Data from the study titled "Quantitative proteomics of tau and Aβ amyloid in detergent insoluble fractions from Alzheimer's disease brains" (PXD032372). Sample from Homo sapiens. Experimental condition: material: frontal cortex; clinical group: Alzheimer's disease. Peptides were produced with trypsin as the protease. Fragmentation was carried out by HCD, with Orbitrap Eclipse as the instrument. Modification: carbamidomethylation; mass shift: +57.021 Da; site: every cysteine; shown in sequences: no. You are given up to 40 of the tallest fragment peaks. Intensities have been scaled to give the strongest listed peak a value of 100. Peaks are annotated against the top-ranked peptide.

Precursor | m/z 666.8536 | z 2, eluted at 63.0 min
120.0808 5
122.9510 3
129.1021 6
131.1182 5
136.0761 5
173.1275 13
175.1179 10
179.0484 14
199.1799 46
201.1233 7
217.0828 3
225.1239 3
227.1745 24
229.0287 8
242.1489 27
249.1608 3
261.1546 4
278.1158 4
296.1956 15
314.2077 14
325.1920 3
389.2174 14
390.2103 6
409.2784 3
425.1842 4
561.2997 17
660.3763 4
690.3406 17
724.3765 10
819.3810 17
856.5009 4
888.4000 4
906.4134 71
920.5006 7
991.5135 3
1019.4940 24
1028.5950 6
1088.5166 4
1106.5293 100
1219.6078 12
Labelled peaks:
175.1179: y_1 +R
561.2997: y_5
690.3406: y_6 +E
819.3810: y_7 +E
906.4134: y_8 +S
1019.4940: y_9 +L
1106.5293: y_10 +S
1219.6078: y_11 +L
227.1745: b_2 +IL
314.2077: b_3 +S
888.4000: y_8-H2O
1088.5166: y_10-H2O
296.1956: b_3-H2O
409.2784: b_4-H2O
199.1799: a_2
173.1275: internal-LS-CO
201.1233: internal-LS
217.0828: internal-SE
Proposed peptides:
  ILSLSEEGSLER (firm)
Elemental formula: C56H97N15O22 | Error: -0.5 ppm | Explained intensity: 73% | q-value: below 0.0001 | Taxon: Homo sapiens